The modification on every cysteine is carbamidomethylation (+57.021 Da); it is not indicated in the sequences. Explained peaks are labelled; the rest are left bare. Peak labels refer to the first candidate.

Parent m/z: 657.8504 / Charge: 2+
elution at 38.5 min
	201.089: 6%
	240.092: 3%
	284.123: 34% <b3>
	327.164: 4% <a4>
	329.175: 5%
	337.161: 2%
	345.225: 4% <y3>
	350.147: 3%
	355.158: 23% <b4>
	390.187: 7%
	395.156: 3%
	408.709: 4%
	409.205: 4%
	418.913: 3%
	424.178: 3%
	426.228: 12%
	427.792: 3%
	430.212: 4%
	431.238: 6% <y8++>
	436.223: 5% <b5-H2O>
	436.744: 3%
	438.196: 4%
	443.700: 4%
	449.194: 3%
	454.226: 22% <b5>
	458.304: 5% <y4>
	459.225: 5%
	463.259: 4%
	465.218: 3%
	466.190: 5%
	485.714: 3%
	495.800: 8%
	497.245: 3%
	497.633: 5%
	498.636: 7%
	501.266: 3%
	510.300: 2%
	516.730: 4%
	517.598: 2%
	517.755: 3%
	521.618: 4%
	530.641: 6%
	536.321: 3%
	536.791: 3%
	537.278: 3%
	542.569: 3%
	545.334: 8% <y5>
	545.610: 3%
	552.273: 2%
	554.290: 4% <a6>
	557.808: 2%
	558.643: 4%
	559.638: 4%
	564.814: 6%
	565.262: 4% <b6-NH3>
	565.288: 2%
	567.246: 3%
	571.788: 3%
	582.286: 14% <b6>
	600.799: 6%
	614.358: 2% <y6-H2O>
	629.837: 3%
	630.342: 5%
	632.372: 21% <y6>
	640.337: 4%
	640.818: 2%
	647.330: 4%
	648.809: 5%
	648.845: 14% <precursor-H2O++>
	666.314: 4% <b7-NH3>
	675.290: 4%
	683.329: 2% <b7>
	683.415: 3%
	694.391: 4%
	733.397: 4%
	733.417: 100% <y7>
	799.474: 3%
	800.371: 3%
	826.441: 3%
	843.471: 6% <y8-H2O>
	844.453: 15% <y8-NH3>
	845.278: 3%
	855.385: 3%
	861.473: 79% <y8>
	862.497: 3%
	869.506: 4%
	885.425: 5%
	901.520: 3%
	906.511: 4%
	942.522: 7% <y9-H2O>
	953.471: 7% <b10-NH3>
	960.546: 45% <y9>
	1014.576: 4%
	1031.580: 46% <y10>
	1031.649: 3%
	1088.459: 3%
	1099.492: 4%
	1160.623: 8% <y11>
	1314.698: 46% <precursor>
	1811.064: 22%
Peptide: GPEAVQTSSLGLR (confident)
Modifications: none
Formula: C55H95N17O20
Calculated mass: 1313.6939 Da
Cleavages seen: 9 of 12
Organism: Bos taurus
Neutral mass: 1313.686 Da

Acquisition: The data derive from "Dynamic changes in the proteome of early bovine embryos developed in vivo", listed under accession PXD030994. Organism: Bos taurus. Enzyme used for proteolysis: trypsin. Instrument | timsTOF Pro.